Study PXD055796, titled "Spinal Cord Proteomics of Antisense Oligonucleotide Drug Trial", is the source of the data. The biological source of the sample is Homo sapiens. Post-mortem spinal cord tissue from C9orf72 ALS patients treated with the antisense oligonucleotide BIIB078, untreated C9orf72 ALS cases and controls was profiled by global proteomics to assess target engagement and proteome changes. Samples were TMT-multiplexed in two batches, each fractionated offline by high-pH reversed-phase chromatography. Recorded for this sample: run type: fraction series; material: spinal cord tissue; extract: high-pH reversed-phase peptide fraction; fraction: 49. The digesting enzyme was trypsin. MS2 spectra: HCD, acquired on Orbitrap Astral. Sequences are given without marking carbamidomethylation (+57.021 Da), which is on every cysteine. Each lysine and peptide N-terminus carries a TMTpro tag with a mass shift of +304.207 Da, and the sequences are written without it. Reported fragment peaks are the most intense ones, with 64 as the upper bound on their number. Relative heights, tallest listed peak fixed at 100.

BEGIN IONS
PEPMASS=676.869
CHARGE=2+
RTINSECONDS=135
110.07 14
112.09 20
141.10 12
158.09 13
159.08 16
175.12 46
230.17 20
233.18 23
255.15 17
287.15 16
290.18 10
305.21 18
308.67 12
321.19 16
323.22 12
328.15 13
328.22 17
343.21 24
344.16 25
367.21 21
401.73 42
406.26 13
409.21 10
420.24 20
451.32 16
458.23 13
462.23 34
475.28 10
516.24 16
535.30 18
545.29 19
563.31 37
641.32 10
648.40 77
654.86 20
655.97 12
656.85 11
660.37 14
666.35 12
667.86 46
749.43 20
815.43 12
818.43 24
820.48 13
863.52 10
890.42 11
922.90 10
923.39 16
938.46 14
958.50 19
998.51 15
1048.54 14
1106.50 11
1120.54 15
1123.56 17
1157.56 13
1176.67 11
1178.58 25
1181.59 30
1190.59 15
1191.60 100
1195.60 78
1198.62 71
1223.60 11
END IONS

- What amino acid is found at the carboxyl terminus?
  R (arginine).

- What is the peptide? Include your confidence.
  TELTAATGER
Posterior probability: 99%
Other possibilities: n/a

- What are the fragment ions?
  648.40 = b3, 175.12 = y1, 667.86 = parent-H2O(2+), 462.23 = y4, 344.16 = y3-NH3, 818.43 = y8, 749.43 = b4, 112.09 = imm R-NH3, 305.21 = whole tag, 535.30 = b2, 516.24 = y5-NH3, 820.48 = b5, 158.09 = y1-NH3, 406.26 = b1

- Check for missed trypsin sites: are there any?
  No site was missed.

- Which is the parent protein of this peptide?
  Disco-interacting protein 2 homolog B (DIP2B, Q9P265), residues 1444 to 1453.

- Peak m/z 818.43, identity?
  That peak, m/z 818.43, is y8: the last 8 residues (LTAATGER), charge 1+.